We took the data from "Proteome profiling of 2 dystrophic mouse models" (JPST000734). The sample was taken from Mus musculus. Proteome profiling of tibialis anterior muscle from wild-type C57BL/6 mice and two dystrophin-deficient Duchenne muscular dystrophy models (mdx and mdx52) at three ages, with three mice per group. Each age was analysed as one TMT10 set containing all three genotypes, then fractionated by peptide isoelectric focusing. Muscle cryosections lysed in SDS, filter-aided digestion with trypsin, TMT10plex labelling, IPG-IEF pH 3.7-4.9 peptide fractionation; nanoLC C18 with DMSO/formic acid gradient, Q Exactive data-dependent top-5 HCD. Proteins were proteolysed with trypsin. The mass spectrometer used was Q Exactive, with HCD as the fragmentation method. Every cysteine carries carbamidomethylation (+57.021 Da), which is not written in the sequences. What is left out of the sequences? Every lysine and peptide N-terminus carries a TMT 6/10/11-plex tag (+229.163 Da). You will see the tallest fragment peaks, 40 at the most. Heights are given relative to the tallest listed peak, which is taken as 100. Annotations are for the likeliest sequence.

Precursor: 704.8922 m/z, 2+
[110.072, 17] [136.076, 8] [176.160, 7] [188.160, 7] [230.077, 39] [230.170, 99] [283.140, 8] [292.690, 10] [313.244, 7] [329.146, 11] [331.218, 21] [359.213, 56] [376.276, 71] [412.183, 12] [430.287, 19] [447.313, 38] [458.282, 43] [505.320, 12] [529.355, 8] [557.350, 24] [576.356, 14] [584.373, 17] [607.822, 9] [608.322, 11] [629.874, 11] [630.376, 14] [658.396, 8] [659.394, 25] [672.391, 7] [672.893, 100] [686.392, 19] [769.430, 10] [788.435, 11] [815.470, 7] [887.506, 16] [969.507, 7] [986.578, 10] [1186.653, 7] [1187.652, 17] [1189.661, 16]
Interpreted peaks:
376.28: y1
505.32: y2
576.36: y3
359.21: b1
458.28: b2
557.35: b3
686.39: b4
659.39: y4-CH4SO
788.44: y5-CH4SO
887.51: y6-CH4SO
986.58: y7-CH4SO
769.43: b5-CH4SO
969.51: b7-CH4SO
331.22: a1
430.29: a2
529.36: a3
658.40: a4
672.89: prec-CH4SO++
230.17: intact tag
Likeliest peptide: EVVEM(+15.99)AEK
Reliability: 99%
Modifications: oxidation on M5
Calculated mass: 1407.7685 Da
Mass error: +0.9 ppm
Bond coverage: 7 of 7
Neutral mass: 1407.770 Da
Order not fixed by the main ion series: none